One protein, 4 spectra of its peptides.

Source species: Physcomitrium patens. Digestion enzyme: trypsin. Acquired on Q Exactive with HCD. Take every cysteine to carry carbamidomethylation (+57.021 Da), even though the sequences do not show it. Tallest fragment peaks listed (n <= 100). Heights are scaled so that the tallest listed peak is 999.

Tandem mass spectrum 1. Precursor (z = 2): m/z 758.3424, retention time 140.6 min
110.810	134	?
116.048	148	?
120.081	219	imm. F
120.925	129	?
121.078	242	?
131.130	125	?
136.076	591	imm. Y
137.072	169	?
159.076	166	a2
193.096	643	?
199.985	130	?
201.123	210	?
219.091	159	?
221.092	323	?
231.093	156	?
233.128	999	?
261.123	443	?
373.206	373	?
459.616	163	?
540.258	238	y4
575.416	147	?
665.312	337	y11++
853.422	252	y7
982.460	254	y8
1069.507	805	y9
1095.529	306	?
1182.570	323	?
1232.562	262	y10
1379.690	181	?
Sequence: GEPYSEEAISFMR
Confidence: 99%
Alternatives: -

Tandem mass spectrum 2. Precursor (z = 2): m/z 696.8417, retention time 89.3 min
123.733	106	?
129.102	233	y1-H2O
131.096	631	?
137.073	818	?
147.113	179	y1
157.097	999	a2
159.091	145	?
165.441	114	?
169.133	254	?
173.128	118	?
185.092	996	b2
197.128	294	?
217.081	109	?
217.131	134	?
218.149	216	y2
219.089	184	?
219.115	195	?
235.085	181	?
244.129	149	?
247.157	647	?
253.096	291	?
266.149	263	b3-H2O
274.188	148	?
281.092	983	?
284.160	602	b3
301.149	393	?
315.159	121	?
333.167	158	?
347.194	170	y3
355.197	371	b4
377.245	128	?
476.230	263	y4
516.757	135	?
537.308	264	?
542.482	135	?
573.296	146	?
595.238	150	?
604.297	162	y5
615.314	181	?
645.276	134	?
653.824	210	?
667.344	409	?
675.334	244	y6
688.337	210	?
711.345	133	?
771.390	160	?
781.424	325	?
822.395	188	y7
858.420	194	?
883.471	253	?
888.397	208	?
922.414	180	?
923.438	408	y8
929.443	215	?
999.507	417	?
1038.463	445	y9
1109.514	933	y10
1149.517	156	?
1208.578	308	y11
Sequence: SPVADTFAQEEAK
Confidence: 90%
Alternatives: -

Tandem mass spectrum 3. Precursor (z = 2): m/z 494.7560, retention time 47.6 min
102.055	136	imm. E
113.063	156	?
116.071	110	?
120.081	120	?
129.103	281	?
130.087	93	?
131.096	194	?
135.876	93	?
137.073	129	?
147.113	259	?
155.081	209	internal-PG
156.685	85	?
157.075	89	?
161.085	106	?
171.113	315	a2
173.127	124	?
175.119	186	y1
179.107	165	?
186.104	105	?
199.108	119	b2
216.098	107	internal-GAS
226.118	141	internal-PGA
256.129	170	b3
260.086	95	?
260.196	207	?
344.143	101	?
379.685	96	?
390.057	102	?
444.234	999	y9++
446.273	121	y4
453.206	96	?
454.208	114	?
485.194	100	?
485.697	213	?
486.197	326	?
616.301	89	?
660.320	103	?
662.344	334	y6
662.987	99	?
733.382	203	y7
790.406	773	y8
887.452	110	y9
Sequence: TPGASEASIR
Confidence: 99%
Alternatives: -

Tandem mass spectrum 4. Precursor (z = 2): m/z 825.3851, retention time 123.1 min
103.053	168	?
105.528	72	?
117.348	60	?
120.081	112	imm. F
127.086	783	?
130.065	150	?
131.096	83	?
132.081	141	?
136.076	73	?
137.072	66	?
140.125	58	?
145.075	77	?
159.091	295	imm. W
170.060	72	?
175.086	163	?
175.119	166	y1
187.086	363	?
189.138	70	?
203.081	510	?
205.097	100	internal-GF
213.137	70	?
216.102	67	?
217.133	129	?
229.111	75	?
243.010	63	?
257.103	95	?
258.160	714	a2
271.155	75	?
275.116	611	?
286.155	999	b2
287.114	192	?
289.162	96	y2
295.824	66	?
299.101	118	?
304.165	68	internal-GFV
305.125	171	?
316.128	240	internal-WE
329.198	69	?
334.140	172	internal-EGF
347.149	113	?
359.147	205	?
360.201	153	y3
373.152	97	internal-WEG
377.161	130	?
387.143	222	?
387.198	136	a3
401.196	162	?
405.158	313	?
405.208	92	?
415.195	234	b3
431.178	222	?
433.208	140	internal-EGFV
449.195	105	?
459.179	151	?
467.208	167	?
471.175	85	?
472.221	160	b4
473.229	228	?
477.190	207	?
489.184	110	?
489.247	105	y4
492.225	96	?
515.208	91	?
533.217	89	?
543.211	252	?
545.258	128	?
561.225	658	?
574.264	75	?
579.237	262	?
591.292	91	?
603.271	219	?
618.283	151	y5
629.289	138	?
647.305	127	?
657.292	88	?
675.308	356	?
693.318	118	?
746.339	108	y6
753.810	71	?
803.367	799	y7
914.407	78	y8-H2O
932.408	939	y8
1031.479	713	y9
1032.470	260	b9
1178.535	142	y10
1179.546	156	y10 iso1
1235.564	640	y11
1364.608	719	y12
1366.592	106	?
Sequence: VWEGFVEGQEEANR
Confidence: 99%
Alternatives: -

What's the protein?
Ribonuclease (LOC112289602, A9TJW2).

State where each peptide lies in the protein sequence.
TPGASEASIR (145-154), SPVADTFAQEEAK (221-233), GEPYSEEAISFMR (627-639), VWEGFVEGQEEANR (712-725).

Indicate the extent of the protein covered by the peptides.
Residues covered: 50; residues in the protein: 990; coverage: 5%.